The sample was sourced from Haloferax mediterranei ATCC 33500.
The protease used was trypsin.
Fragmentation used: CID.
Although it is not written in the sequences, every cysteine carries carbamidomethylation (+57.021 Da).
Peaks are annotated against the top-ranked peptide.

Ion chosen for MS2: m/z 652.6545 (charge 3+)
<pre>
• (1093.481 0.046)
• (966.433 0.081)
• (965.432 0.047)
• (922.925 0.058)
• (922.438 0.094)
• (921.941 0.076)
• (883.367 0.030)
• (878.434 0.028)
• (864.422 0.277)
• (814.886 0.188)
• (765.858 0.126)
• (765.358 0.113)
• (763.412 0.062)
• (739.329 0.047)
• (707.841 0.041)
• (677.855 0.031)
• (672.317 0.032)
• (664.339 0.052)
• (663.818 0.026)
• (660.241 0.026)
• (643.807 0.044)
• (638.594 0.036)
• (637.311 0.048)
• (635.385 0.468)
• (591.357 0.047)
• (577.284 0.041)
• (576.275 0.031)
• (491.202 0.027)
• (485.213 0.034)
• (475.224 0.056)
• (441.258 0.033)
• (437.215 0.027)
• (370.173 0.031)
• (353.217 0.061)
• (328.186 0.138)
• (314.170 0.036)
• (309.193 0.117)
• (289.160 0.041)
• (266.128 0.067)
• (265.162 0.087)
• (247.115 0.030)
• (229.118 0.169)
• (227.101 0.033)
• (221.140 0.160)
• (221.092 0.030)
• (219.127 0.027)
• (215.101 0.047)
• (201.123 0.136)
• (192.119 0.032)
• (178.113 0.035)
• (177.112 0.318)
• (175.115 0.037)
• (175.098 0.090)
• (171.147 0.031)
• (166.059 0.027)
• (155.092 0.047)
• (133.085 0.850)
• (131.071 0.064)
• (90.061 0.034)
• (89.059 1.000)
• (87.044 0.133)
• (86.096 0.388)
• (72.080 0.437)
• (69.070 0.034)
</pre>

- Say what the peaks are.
  y2 +NR 289.16
y4 +GE 475.22
y5 +T 576.28
y6 +Y 739.33
y6++ 370.17
y8 +PE 965.43
y9 +Q 1093.48
y11++ +LH 672.32
y12++ +A 707.84
y13++ +D 765.36
y14++ +V 814.89
y15++ +V 864.42
y16++ +D 921.94
b2 +ID 229.12
b3 +V 328.19
y11-NH3++ 663.82
a2 201.12
internal-DVV 314.17
internal-DALH 437.22
imm. V 72.08
imm. L/I 86.10
y13++ iso1 765.86
y16++ iso1 922.44

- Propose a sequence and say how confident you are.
  IDVVDALHQPEYTGENR (99%)

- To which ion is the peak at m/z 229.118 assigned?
  It is b2 at m/z 229.118: the first 2 residues (ID), charge 1+.